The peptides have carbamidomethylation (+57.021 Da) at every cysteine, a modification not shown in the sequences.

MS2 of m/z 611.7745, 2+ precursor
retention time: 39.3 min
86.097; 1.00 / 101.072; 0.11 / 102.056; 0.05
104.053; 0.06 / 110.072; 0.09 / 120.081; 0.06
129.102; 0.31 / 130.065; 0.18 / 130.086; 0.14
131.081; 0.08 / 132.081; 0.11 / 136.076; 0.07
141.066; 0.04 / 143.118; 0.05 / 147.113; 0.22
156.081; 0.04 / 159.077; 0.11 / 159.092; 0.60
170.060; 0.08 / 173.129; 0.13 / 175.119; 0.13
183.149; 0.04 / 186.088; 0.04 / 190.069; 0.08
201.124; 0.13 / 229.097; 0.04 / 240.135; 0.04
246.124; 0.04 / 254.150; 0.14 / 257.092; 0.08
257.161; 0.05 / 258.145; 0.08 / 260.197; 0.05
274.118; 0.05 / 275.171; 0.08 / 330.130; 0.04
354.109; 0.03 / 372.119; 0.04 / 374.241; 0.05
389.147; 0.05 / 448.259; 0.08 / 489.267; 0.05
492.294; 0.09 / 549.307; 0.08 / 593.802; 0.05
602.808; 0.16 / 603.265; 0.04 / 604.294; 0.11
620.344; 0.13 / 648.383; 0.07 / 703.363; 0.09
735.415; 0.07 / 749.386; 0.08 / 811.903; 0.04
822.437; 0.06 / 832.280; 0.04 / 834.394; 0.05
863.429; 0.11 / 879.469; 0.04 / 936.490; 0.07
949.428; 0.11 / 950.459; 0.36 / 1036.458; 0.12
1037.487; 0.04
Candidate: WSDMVN[Deamidated]DVQK
Match confidence: 99%
Modifications: deamidation on N6
Error: +0.7 ppm
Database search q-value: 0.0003
Protein match: Dipeptidase (MXAN_6589, Q1CY13)
Location: 431-440
Measured neutral mass: 1221.534 Da
Interpreted peaks:
86.097; 1.00 (n/a) / 101.072; 0.11 (imm Q) / 102.056; 0.05 (n/a)
104.053; 0.06 (imm M) / 110.072; 0.09 (n/a) / 120.081; 0.06 (n/a)
129.102; 0.31 (y1-H2O) / 130.065; 0.18 (n/a) / 130.086; 0.14 (y1-NH3)
131.081; 0.08 (n/a) / 132.081; 0.11 (n/a) / 136.076; 0.07 (n/a)
141.066; 0.04 (n/a) / 143.118; 0.05 (n/a) / 147.113; 0.22 (y1)
156.081; 0.04 (n/a) / 159.077; 0.11 (n/a) / 159.092; 0.60 (imm W)
170.060; 0.08 (n/a) / 173.129; 0.13 (n/a) / 175.119; 0.13 (n/a)
183.149; 0.04 (n/a) / 186.088; 0.04 (n/a) / 190.069; 0.08 (n/a)
201.124; 0.13 (n/a) / 229.097; 0.04 (n/a) / 240.135; 0.04 (n/a)
246.124; 0.04 (a2) / 254.150; 0.14 (n/a) / 257.092; 0.08 (n/a)
257.161; 0.05 (y2-H2O) / 258.145; 0.08 (y2-NH3) / 260.197; 0.05 (n/a)
274.118; 0.05 (b2) / 275.171; 0.08 (y2) / 330.130; 0.04 (internal VN[Deamidated]D)
354.109; 0.03 (n/a) / 372.119; 0.04 (n/a) / 374.241; 0.05 (y3)
389.147; 0.05 (b3) / 448.259; 0.08 (n/a) / 489.267; 0.05 (y4)
492.294; 0.09 (n/a) / 549.307; 0.08 (n/a) / 593.802; 0.05 (n/a)
602.808; 0.16 (n/a) / 603.265; 0.04 (p-NH3++) / 604.294; 0.11 (y5)
620.344; 0.13 (n/a) / 648.383; 0.07 (n/a) / 703.363; 0.09 (y6)
735.415; 0.07 (n/a) / 749.386; 0.08 (n/a) / 811.903; 0.04 (n/a)
822.437; 0.06 (n/a) / 832.280; 0.04 (b7-NH3) / 834.394; 0.05 (y7)
863.429; 0.11 (n/a) / 879.469; 0.04 (n/a) / 936.490; 0.07 (n/a)
949.428; 0.11 (y8) / 950.459; 0.36 (n/a) / 1036.458; 0.12 (y9)
1037.487; 0.04 (n/a)

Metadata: Organism: Myxococcus xanthus DK 1622. The digest was prepared with trypsin. The spectra were recorded on Q Exactive.